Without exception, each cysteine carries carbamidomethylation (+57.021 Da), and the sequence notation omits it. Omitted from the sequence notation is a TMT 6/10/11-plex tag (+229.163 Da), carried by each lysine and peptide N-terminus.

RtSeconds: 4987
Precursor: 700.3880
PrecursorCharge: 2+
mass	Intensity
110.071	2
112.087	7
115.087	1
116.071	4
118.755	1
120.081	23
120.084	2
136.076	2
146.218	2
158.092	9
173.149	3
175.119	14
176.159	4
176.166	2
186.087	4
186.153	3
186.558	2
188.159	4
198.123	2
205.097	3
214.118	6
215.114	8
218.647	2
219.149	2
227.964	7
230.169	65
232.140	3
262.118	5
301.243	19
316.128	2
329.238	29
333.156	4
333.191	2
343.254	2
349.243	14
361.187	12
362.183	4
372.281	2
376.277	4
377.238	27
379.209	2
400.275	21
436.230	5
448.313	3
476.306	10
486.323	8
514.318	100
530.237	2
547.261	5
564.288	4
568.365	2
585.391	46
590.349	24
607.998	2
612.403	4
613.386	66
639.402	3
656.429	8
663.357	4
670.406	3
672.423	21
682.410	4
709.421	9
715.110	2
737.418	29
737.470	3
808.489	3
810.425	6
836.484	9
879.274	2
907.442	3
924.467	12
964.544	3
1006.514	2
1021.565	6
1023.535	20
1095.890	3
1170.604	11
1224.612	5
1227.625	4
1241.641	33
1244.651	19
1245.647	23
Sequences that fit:
- FVNFVQGFGR (99%)
Modifications: only the fixed ones
Elemental formula: C64[13C]4H99N16[15N]O15
Calculated monoisotopic mass: 1398.7611 Da
Precursor error: +0.2 ppm
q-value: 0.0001
Source protein: RH08962p (RpS30, Q7JYY0)
Taxon: Drosophila melanogaster
Ions assigned: [(112.087, "imm. R-17"), (120.081, "imm. F"), (158.092, "y1-17"), (175.119, "y1"), (215.114, "y2-17"), (230.169, "tag ion"), (232.140, "y2"), (262.118, "int(GFG)"), (333.156, "int(QGF)"), (349.243, "a1"), (361.187, "int(VNF)"), (362.183, "y3-17"), (377.238, "b1"), (379.209, "y3"), (436.230, "y4"), (448.313, "a2"), (476.306, "b2"), (547.261, "y5-17"), (564.288, "y5"), (590.349, "b3"), (663.357, "y6"), (709.421, "a4"), (737.418, "b4"), (808.489, "a5"), (810.425, "y7"), (836.484, "b5"), (907.442, "y8-17"), (924.467, "y8"), (964.544, "b6"), (1006.514, "y9-17"), (1021.565, "b7"), (1023.535, "y9")]

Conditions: The biological material was derived from Drosophila melanogaster. The digestion used trypsin. Instrument used: Orbitrap Fusion. Fragmentation used: HCD.